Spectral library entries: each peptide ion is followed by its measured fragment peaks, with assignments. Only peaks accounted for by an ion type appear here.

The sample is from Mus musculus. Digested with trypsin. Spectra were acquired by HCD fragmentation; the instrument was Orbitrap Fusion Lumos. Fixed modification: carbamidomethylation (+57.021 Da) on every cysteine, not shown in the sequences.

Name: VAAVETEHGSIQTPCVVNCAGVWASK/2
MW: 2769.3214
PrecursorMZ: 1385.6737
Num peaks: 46
129.103 12 y1-H2O
159.092 18 imm W
171.114 15 b2
216.136 10 y2-H2O
234.147 39 y2
242.152 36 b3
305.184 37 y3
357.163 18 internal-PCV
403.141 13 internal-NCAG
456.226 16 internal-PCVV
491.266 100 y4
553.292 10 b6-H2O
590.338 15 y5
647.358 46 y6
682.344 11 b7-H2O
700.354 18 b7
718.391 23 y7
809.424 21 a8
837.413 40 b8
878.423 26 y8
894.432 34 b9
963.459 21 b10-H2O
981.468 50 b10
992.463 49 y9
1027.495 13 y19-NH3++
1066.550 15 a11
1076.540 30 b11-H2O
1091.523 32 y10
1094.546 39 b11
1222.603 71 b12
1305.639 45 b13-H2O
1323.654 69 b13
1377.153 23 precursor-NH3++
1447.687 69 y13
1448.679 76 y13 M+1
1548.737 19 y14
1549.728 25 y14 M+1
1580.730 12 b15
1581.739 15 b15 M+1
1659.756 13 y15-NH3
1676.765 13 y15
1677.775 17 y15 M+1
1679.799 23 b16
1680.800 30 b16 M+1
1778.870 24 b17
1779.863 38 b17 M+1
Certainty: secure, 99%